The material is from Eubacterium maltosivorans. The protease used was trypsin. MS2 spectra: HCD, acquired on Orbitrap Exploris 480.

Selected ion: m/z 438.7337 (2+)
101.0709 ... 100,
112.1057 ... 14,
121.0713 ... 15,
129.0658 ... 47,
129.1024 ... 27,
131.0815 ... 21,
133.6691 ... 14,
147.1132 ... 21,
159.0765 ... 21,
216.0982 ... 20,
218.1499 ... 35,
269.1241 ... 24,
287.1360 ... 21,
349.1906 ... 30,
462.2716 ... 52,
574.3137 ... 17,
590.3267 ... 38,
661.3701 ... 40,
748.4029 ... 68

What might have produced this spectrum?
GASAQLMAK
P(correct): 99%

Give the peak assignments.
101.0709: a2
748.4029: y7
462.2716: y4
129.0658: b2
661.3701: y6
218.1499: y2
349.1906: y3
129.1024: y1-H2O
269.1241: b4-H2O
131.0815: AS-CO internal
147.1132: y1
159.0765: AS internal
287.1360: b4
216.0982: b3

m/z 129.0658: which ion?
m/z 129.0658: b2, the first 2 residues (GA), charge 1+.